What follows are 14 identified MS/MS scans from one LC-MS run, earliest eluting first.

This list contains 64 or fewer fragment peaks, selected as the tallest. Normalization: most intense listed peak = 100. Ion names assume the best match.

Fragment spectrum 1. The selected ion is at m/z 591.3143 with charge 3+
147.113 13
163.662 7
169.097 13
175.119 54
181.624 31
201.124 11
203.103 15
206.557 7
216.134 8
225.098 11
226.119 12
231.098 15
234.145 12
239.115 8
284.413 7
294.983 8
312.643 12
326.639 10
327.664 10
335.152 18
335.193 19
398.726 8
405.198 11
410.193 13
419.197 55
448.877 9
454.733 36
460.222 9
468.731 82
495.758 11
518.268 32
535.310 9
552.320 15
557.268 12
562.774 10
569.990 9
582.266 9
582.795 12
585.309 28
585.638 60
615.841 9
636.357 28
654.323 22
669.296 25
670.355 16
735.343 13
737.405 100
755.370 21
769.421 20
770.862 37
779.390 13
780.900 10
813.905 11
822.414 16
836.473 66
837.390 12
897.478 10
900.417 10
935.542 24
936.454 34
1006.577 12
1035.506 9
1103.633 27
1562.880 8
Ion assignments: 147.113 = y1 +K; 234.145 = y2 +S; 335.193 = y3 +T; 535.310 = y5 +TV; 636.357 = y6 +T; 737.405 = y7 +T; 836.473 = y8 +V; 935.542 = y9 +V; 1006.577 = y10 +A; 1103.633 = y11 +P; 552.320 = y11^2; 822.414 = y16^2; 216.134 = b2 +KS; 582.266 = b5 +DNH; 669.296 = b6 +S; 335.152 = b6^2; 837.390 = b8 +PA; 419.197 = b8^2; 936.454 = b9 +V; 468.731 = b9^2; 518.268 = b10^2 +V; 813.905 = y16-NH3^2; 326.639 = b6-NH3^2; 410.193 = b8-H2O^2; 460.222 = b9-NH3^2; 585.309 = prec-H2O^3; 585.638 = prec-NH3^3; 169.097 = int(PA); 201.124 = int(VT); 203.103 = int(TT); 225.098 = int(HS)
Candidates:
1. KSDNHSPAVVTTTVTSK (99%)
Mods: none | Precursor mass error: +5.6 ppm | Share of listed intensity explained: 62%

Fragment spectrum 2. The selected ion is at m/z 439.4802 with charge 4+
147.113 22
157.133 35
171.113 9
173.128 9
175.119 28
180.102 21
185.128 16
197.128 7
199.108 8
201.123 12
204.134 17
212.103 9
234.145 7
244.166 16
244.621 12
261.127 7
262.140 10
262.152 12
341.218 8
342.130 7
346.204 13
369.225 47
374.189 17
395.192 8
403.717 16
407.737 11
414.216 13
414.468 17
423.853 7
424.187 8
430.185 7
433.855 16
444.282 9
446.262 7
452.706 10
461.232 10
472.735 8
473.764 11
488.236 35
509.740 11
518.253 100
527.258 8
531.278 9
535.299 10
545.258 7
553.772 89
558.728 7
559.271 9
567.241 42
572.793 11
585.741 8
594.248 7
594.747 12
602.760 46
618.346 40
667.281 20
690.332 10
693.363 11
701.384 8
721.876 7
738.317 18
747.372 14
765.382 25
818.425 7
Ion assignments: 147.113 = y1 +K; 204.134 = y2 +G; 446.262 = y4 +LE; 690.332 = y6 +ED; 818.425 = y7 +K; 473.764 = y8^2 +K; 531.278 = y9^2 +D; 693.363 = y12^2 +PNL; 721.876 = y13^2 +G; 414.216 = y15^4 +PN; 199.108 = b2 +TP; 171.113 = a2; 414.468 = y15^4 isotope
Candidates:
1. TPNGPNLDKKEDLEGK (90%)
Mods: none | Precursor mass error: +4.0 ppm | Share of listed intensity explained: 14%

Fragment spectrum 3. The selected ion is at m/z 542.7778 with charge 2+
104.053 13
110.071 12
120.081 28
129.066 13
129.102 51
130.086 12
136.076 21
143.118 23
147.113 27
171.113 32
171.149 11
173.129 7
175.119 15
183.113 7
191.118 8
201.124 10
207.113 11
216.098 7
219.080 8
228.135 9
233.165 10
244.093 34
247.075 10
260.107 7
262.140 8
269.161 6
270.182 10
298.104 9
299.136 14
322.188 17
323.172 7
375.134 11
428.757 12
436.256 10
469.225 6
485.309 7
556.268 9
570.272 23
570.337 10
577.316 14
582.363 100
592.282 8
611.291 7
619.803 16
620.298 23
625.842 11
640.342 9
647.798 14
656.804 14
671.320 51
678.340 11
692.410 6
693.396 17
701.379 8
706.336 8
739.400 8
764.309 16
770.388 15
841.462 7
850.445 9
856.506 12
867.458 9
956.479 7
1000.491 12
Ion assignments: 147.113 = y1 +K; 485.309 = y5; 582.363 = y6 +P; 841.462 = y8 +MQ; 129.066 = b2 +GA; 244.093 = b3 +D; 375.134 = b4 +M; 129.102 = y1-H2O; 130.086 = y1-NH3; 693.396 = y7-NH3; 216.098 = a3; 323.172 = int(PGPA); 436.256 = int(PGPAL); 104.053 = imm. M
Candidates:
1. GADMQPGPALK (99%)
Mods: none | Precursor mass error: +2.5 ppm | Share of listed intensity explained: 33%

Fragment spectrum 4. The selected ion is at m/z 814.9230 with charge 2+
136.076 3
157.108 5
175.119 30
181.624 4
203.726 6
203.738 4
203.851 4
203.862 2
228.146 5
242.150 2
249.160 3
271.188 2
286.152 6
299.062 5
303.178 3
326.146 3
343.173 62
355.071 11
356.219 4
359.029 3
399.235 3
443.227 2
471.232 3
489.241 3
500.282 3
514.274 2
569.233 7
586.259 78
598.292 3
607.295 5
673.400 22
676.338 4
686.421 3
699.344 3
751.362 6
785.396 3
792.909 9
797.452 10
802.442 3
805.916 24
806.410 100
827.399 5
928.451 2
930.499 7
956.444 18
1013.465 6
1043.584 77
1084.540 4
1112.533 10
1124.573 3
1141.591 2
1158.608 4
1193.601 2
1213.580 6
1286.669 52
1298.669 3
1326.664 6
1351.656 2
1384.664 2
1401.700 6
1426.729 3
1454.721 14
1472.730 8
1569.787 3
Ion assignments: 175.119 = y1 +R; 303.178 = y2 +Q; 673.400 = y6; 802.442 = y7 +E; 930.499 = y9 +GA; 1043.584 = y10 +L; 1158.608 = y11 +D; 1286.669 = y13 +GA; 1401.700 = y14 +D; 1472.730 = y15 +A; 228.146 = b2 +RA; 343.173 = b3 +D; 471.232 = b5 +GA; 586.259 = b6 +D; 699.344 = b7 +L; 827.399 = b9 +GA; 956.444 = b10 +E; 1013.465 = b11 +G; 1112.533 = b12 +V; 1213.580 = b13 +T; 607.295 = b13^2; 1326.664 = b14 +L; 1454.721 = b15 +Q; 157.108 = y1-H2O; 286.152 = y2-NH3; 399.235 = y3-NH3; 500.282 = y4-NH3; 1141.591 = y11-NH3; 1384.664 = y14-NH3; 326.146 = b3-NH3; 569.233 = b6-NH3; 598.292 = b13-H2O^2; 928.451 = a10; 1084.540 = a12; 1298.669 = a14; 1426.729 = a15; 805.916 = prec-H2O^2; 806.410 = prec-NH3^2; 242.150 = int(LQ)
Candidates:
1. RADGADLGAEGVTLQR (99%)
Mods: none | Precursor mass error: +2.2 ppm | Share of listed intensity explained: 86%

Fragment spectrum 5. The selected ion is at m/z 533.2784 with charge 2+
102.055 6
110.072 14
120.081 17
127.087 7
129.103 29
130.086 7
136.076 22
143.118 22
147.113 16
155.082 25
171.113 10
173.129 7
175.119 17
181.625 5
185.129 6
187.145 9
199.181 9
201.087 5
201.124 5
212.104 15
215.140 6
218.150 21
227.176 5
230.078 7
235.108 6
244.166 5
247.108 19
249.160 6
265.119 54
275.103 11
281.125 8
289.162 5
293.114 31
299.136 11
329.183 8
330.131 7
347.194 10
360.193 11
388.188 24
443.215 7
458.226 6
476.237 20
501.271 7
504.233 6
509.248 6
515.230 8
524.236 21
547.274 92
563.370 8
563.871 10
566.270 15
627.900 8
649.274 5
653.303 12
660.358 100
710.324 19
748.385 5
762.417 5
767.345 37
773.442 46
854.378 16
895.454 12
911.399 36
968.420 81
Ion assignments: 147.113 = y1 +K; 218.150 = y2 +A; 347.194 = y3 +E; 476.237 = y4 +E; 547.274 = y5 +A; 660.358 = y6 +L; 773.442 = y7 +I; 293.114 = b2 +EY; 129.103 = y1-H2O; 130.086 = y1-NH3; 201.124 = y2-NH3; 329.183 = y3-H2O; 458.226 = y4-H2O; 275.103 = b2-H2O; 388.188 = b3-H2O; 501.271 = b4-H2O; 102.055 = a1; 265.119 = a2; 185.129 = int(LA); 199.181 = int(IL-CO); 201.087 = int(AE); 227.176 = int(IL); 330.131 = int(AEE); 443.215 = int(LAEE); 136.076 = imm. Y
Candidates:
1. EYILAEEAK (99%)
Mods: none | Precursor mass error: +3.1 ppm | Share of listed intensity explained: 50%

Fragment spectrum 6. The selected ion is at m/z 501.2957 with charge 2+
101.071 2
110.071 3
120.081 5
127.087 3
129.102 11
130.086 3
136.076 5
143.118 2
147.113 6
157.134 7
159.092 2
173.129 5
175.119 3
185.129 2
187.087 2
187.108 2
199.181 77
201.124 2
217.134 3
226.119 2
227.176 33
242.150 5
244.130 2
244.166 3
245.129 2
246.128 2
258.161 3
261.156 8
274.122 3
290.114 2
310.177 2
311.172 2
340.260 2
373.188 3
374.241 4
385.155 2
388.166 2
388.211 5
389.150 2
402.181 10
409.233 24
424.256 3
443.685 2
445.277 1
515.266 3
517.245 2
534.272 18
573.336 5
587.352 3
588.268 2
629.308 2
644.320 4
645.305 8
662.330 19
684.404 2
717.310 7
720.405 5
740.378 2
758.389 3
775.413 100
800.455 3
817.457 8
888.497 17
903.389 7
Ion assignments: 147.113 = y1 +K; 261.156 = y2 +N; 374.241 = y3 +L; 534.272 = y4 +C(cam); 662.330 = y5 +Q; 775.413 = y6 +L; 388.211 = y6^2; 888.497 = y7 +I; 227.176 = b2 +II; 340.260 = b3 +L; 129.102 = y1-H2O; 130.086 = y1-NH3; 244.130 = y2-NH3; 517.245 = y4-NH3; 645.305 = y5-NH3; 758.389 = y6-NH3; 199.181 = a2; 242.150 = int(LQ); 246.128 = int(C(cam)L-CO); 274.122 = int(C(cam)L); 388.166 = int(C(cam)LN); 402.181 = int(LQC(cam)); 515.266 = int(ILQC(cam)); 101.071 = imm. Q
Candidates:
1. IILQC(cam)LNK (99%)
Mods: carbamidomethylation on C5 | Precursor mass error: +2.9 ppm | Share of listed intensity explained: 70%

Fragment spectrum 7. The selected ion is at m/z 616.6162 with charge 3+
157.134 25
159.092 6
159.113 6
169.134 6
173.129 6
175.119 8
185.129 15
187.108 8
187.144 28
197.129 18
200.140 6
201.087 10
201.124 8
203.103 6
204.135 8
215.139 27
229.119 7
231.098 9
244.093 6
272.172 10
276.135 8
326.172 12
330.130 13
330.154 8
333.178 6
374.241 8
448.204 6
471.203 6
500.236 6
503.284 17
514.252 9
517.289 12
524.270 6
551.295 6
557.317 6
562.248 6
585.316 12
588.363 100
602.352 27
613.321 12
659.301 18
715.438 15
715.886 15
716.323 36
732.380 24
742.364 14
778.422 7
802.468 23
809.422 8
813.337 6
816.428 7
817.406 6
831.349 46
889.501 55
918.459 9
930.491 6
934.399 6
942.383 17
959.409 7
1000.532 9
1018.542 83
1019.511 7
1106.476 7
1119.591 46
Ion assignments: 204.135 = y2 +GK; 333.178 = y3 +E; 448.204 = y4 +D; 562.248 = y5 +N; 659.301 = y6 +P; 330.154 = y6^2; 716.323 = y7 +G; 831.349 = y8 +D; 959.409 = y9 +Q; 1106.476 = y10 +F; 185.129 = b2 +AL; 514.252 = b5 +AEE; 613.321 = b6 +V; 742.364 = b7 +E; 187.108 = y2-NH3; 813.337 = y8-H2O; 942.383 = y9-NH3; 471.203 = y9-H2O^2; 157.134 = a2; 330.130 = int(AEE)
Candidates:
1. ALAEEVEFQDGPNDEGK (99%)
Mods: none | Precursor mass error: +2.5 ppm | Share of listed intensity explained: 28%

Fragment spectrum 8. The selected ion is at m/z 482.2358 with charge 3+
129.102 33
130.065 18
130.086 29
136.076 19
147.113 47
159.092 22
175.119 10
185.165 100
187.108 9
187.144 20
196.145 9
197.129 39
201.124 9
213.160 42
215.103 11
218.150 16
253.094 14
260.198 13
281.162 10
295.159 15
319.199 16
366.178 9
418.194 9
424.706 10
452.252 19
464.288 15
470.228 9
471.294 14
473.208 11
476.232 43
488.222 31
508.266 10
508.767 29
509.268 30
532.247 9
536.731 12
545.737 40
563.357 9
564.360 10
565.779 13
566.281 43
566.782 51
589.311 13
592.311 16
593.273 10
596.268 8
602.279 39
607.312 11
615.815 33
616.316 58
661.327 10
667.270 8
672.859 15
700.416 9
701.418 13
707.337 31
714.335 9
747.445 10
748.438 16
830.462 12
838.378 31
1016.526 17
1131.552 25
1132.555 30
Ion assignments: 147.113 = y1 +K; 218.150 = y2 +A; 319.199 = y3 +T; 592.311 = y5 +SW; 707.337 = y6 +D; 838.378 = y7 +M; 488.222 = y8^2 +H; 545.737 = y9^2 +D; 602.279 = y10^2 +L; 129.102 = y1-H2O; 130.086 = y1-NH3; 201.124 = y2-NH3; 536.731 = y9-H2O^2; 593.273 = y10-H2O^2; 452.252 = b4-H2O; 589.311 = b5-H2O; 295.159 = b5-H2O^2; 418.194 = b7-H2O^2; 476.232 = prec-H2O^3; 366.178 = int(LDH); 159.092 = imm. W
Candidates:
1. QLLDHMDSWTAK (99%)
Mods: none | Precursor mass error: +2.7 ppm | Share of listed intensity explained: 36%

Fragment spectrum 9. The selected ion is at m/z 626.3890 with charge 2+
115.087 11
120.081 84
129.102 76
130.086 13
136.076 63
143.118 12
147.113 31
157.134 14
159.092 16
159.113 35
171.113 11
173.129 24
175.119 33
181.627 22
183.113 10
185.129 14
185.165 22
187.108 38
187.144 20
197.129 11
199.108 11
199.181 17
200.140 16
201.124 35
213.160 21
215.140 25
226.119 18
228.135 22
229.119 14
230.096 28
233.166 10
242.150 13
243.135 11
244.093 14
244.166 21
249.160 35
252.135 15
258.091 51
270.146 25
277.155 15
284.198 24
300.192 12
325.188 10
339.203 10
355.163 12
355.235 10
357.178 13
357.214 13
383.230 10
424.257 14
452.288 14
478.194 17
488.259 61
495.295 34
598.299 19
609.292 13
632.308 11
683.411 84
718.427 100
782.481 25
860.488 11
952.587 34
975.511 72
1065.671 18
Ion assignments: 147.113 = y1 +K; 244.166 = y2 +P; 683.411 = y6; 782.481 = y7 +V; 952.587 = y9 +GL; 1065.671 = y10 +L; 187.108 = b2 +SV; 300.192 = b3 +L; 357.214 = b4 +G; 129.102 = y1-H2O; 130.086 = y1-NH3; 383.230 = y7-NH3^2; 339.203 = b4-H2O; 452.288 = b5-H2O; 159.113 = a2; 284.198 = int(LGL); 325.188 = int(VPQ)
Candidates:
1. SVLGLVPQTLPK (99%)
Mods: none | Precursor mass error: +2.9 ppm | Share of listed intensity explained: 29%

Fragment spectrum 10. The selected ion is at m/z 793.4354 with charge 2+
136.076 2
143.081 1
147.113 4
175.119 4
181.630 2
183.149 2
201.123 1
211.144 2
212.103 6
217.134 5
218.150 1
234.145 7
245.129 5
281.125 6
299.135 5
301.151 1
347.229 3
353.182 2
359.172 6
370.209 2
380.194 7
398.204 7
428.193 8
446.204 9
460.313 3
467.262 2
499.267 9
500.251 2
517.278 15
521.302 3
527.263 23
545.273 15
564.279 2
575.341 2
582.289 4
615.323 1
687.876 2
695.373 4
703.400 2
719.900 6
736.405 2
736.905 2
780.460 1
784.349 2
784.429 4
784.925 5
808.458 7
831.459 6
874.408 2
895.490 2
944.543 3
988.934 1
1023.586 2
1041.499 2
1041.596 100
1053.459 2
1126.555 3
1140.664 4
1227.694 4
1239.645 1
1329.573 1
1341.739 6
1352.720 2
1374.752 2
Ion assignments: 147.113 = y1 +K; 234.145 = y2 +S; 347.229 = y3 +I; 460.313 = y4 +L; 575.341 = y5 +D; 703.400 = y6 +Q; 831.459 = y8 +GA; 944.543 = y9 +L; 1041.596 = y10 +P; 521.302 = y10^2; 1140.664 = y11 +V; 1227.694 = y12 +S; 1341.739 = y13 +N; 719.900 = y14^2 +P; 245.129 = b2 +FP; 359.172 = b3 +N; 446.204 = b4 +S; 545.273 = b5 +V; 1126.555 = b11; 1239.645 = b12 +L; 1352.720 = b13 +I; 1023.586 = y10-H2O; 428.193 = b4-H2O; 527.263 = b5-H2O; 217.134 = a2; 517.278 = a5; 784.429 = prec-H2O^2; 784.925 = prec-NH3^2; 183.149 = int(PL-CO); 201.123 = int(IS); 211.144 = int(PL); 212.103 = int(PN); 281.125 = int(PNS-H2O); 299.135 = int(PNS); 301.151 = int(NSV); 370.209 = int(LGAQ); 398.204 = int(PNSV); 467.262 = int(PLGAQ); 582.289 = int(PLGAQD)
Candidates:
1. FPNSVPLGAQDLISK (99%)
Mods: none | Precursor mass error: +3.2 ppm | Share of listed intensity explained: 82%

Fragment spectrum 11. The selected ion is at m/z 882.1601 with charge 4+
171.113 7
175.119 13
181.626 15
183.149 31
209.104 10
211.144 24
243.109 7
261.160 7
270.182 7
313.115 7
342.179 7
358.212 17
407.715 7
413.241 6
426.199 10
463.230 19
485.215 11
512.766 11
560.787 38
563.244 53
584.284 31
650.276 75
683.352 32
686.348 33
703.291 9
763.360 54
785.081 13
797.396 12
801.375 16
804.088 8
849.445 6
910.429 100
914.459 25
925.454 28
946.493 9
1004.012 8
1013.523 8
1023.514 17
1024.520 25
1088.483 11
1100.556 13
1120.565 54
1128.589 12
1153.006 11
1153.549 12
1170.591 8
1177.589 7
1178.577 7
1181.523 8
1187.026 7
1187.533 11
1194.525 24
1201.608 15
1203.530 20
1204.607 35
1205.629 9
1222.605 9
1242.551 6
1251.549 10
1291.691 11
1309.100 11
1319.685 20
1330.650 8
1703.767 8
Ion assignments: 175.119 = y1 +R; 563.244 = y4 +PC(cam)M; 650.276 = y5 +S; 763.360 = y6 +L; 910.429 = y7 +F; 1023.514 = y8 +I; 1120.565 = y9 +P; 560.787 = y9^2; 1187.026 = y20^2; 1251.549 = y21^2 +E; 209.104 = b2 +HA; 485.215 = b4 +EF; 243.109 = b4^2; 584.284 = b5 +V; 683.352 = b6 +V; 342.179 = b6^2; 797.396 = b7 +N; 925.454 = b8 +Q; 463.230 = b8^2; 1024.520 = b9 +V; 512.766 = b9^2; 1703.767 = b15; 1088.483 = b19^2; 1153.006 = b20^2 +E; 1203.530 = b21^2 +T; 1242.551 = y21-H2O^2; 1194.525 = b21-H2O^2; 183.149 = int(PI-CO); 211.144 = int(PI); 261.160 = int(IF); 358.212 = int(PIF); 1187.533 = y20^2 isotope
Candidates:
1. HAEFVVNQVESYNDAKDNDETPIFLSPC(cam)MR (99%)
Mods: carbamidomethylation on C28 | Precursor mass error: +3.9 ppm | Share of listed intensity explained: 67%

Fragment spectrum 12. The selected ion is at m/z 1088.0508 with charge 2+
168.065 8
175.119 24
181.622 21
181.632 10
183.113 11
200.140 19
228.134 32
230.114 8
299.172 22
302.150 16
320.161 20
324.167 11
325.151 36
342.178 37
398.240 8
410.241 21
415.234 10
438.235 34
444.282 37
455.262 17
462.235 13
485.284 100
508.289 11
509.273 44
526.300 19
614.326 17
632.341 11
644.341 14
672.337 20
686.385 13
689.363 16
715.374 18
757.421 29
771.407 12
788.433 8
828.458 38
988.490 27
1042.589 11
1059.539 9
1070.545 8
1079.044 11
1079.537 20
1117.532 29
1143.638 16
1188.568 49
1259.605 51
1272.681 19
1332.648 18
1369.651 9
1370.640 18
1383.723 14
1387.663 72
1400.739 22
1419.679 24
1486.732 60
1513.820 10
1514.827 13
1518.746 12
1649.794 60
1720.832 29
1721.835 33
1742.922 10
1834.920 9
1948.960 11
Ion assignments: 175.119 = y1 +R; 485.284 = y4 +PVN; 614.326 = y5 +E; 715.374 = y6 +T; 828.458 = y7 +L; 988.490 = y8 +C(cam); 1117.532 = y9 +E; 1188.568 = y10 +A; 1259.605 = y11 +A; 1387.663 = y12 +Q; 1486.732 = y13 +V; 1649.794 = y14 +Y; 1720.832 = y15 +A; 228.134 = b2 +QV; 342.178 = b3 +N; 455.262 = b4 +L; 526.300 = b5 +A; 689.363 = b6 +Y; 788.433 = b7 +V; 1369.651 = y12-H2O; 1370.640 = y12-NH3; 324.167 = b3-H2O; 325.151 = b3-NH3; 438.235 = b4-NH3; 508.289 = b5-H2O; 509.273 = b5-NH3; 672.337 = b6-NH3; 771.407 = b7-NH3; 200.140 = a2; 1079.044 = prec-H2O^2; 1079.537 = prec-NH3^2; 299.172 = int(NLA); 398.240 = int(VNLA); 462.235 = int(NLAY); 1721.835 = y15 isotope
Candidates:
1. QVNLAYVQAAEC(cam)LTEPVNR (99%)
Mods: carbamidomethylation on C12 | Precursor mass error: +3.7 ppm | Share of listed intensity explained: 70%

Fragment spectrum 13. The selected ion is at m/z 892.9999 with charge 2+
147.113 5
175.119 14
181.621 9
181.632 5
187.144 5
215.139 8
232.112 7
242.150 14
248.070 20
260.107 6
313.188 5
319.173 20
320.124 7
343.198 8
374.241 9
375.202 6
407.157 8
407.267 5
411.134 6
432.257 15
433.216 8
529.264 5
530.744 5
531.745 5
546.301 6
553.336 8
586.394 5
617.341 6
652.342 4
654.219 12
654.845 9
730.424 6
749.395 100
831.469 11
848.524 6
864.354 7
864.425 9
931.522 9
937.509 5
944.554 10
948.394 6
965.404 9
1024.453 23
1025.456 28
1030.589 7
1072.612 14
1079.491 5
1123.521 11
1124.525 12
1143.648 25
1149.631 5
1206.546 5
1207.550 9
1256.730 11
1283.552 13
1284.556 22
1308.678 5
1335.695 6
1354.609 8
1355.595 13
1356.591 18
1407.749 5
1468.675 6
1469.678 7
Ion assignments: 175.119 = y1 +R; 433.216 = y4 +GNS; 546.301 = y5 +L; 617.341 = y6 +A; 730.424 = y7 +L; 831.469 = y8 +T; 944.554 = y9 +L; 1072.612 = y10 +Q; 1143.648 = y11 +A; 1256.730 = y12 +L; 529.264 = b5; 937.509 = b9-NH3
Candidates:
1. LSEAQLAQLTLALGNSR (99%)
Mods: none | Precursor mass error: +3.4 ppm | Share of listed intensity explained: 18%
Looks chimeric with: SC(cam)YQDPITLQLAC(cam)VC(cam)DPGYIGSR/3 at m/z 891.74, with 248.070 = b2; 319.173 = y3; 411.134 = b3; 432.257 = y4; 652.342 = y6; 654.219 = b5; 749.395 = y7; 864.354 = b7; 864.425 = y8; 965.404 = b8; 1024.453 = y9; 1123.521 = y10; 1206.546 = b10; 1283.552 = y11

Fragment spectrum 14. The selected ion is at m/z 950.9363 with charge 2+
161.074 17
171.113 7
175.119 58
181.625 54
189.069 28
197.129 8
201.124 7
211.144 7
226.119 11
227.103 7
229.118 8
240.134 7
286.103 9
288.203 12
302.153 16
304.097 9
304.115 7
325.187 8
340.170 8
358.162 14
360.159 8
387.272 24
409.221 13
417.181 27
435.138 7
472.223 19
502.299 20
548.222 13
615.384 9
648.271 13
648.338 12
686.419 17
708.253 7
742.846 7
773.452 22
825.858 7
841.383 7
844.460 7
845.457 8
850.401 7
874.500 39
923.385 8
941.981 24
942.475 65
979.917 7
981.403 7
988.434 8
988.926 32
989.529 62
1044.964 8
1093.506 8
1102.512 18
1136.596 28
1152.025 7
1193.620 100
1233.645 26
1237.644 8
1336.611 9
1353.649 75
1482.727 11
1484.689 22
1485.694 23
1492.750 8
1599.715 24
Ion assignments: 175.119 = y1 +R; 288.203 = y2 +I; 387.272 = y3 +V; 502.299 = y4 +D; 615.384 = y5 +L; 686.419 = y6 +A; 773.452 = y7 +S; 874.500 = y8 +T; 989.529 = y9 +D; 1136.596 = y10 +F; 1193.620 = y11 +G; 1353.649 = y12 +C(cam); 1484.689 = y13 +M; 742.846 = y13^2; 1599.715 = y14 +D; 189.069 = b2 +GM; 302.153 = b3 +L; 417.181 = b4 +D; 548.222 = b5 +M; 708.253 = b6 +C(cam); 1336.611 = y12-NH3; 161.074 = a2; 201.124 = int(LD-CO); 229.118 = int(LD); 286.103 = int(DTS-H2O); 304.115 = int(DTS); 360.159 = int(MLD); 1485.694 = y13 isotope
Candidates:
1. GMLDMC(cam)GFDTSALDVIR (99%)
Mods: carbamidomethylation on C6 | Precursor mass error: +2.7 ppm | Share of listed intensity explained: 59%

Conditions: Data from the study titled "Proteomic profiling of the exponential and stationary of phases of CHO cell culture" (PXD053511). The sample was taken from Cricetulus griseus. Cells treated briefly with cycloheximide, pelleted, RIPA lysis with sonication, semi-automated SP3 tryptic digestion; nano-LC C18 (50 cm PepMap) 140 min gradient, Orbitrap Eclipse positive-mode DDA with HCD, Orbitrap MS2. Experimental condition: strain: CHO-K1GS (non-antibody producing); material: cell pellet; medium: CD FortiCHO with 4 mM L-glutamine; treatment: cycloheximide before harvest; dose: 100 µg/ml for 5 min; time: 96 h (exponential phase). Digestion was done with trypsin. Instrument = Orbitrap Eclipse; fragmentation = HCD.